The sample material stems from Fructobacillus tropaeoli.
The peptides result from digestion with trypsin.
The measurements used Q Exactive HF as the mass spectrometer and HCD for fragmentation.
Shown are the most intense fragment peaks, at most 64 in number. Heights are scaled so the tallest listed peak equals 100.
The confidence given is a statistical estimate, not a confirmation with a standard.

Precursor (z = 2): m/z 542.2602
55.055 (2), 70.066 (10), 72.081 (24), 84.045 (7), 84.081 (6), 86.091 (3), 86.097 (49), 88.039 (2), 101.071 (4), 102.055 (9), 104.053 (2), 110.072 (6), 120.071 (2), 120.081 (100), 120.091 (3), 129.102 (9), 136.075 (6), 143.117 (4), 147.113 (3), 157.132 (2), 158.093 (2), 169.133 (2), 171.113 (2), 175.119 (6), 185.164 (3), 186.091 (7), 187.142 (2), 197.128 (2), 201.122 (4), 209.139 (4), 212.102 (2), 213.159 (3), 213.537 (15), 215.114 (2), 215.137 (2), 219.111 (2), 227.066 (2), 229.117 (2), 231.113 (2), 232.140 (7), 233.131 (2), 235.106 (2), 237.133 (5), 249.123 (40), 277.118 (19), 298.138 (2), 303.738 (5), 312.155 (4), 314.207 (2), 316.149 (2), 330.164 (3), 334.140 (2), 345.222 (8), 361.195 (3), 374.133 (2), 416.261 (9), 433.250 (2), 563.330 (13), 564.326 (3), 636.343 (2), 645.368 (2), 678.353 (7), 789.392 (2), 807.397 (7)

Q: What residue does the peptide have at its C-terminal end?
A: It is arginine (R).

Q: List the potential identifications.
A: FEEDFALGR (99%)

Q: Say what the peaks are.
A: 84.045 [immonium E-H2O] | 86.097 [immonium L/I] | 88.039 [immonium D] | 102.055 [immonium E] | 120.081 [immonium F] | 143.117 [int LG-CO] | 158.093 [y1-NH3] | 171.113 [int LG] | 175.119 [y1] | 215.114 [y2-NH3] | 219.111 [int FA] | 232.140 [y2] | 249.123 [a2] | 277.118 [b2] | 334.140 [int DFA] | 345.222 [y3] | 416.261 [y4] | 563.330 [y5] | 678.353 [y6] | 789.392 [y7-H2O] | 807.397 [y7]